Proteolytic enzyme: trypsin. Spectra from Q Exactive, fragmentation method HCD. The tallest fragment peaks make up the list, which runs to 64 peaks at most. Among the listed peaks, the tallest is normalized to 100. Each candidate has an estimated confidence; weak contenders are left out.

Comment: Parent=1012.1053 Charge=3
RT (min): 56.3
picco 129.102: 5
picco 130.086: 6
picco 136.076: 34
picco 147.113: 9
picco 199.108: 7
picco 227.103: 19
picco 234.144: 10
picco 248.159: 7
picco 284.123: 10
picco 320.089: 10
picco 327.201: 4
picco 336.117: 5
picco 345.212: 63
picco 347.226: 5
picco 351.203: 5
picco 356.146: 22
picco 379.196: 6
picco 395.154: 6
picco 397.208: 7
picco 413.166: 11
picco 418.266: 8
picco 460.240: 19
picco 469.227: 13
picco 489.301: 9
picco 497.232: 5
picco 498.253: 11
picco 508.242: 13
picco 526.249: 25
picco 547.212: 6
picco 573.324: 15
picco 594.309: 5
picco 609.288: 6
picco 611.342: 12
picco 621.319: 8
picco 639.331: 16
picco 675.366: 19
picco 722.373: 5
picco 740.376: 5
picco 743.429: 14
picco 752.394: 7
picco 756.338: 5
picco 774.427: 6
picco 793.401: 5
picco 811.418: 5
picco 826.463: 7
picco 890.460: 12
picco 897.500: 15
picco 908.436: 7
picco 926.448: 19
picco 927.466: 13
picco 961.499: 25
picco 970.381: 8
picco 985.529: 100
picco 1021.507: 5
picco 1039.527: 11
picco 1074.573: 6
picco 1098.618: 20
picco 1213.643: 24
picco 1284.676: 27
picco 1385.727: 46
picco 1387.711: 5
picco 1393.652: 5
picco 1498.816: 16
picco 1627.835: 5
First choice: AGEGSYGYNAYSEEYGDM(ox)IAM(ox)GILDPTK 90%
Modifications: oxidation on M18 and oxidation on M21; Calculated monoisotopic mass: 3033.2896 Da; Error: +1.5 ppm; Backbone bonds with an ion: 11 of 27; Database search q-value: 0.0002; Neutral mass: 3033.294 Da; Order taken from the database: A1-A10, Y11-Y15, G16-M18, G22-I23
What each peak is:
- y_1-H2O, 129.102
- y_1-NH3, 130.086
- Y immonium, 136.076
- y_1, 147.113
- y_2, 248.159
- internal-GDM(ox), 320.089
- y_3-H2O, 327.201
- internal-YGD, 336.117
- y_3, 345.212
- y_4, 460.240
- b_6-H2O, 547.212
- y_5, 573.324
- y_7, 743.429
- y_8-CH4SO, 826.463
- y_8, 890.460
- y_9-CH4SO, 897.500
- y_9, 961.499
- b_10, 970.381
- y_10, 1074.573
- y_13, 1393.652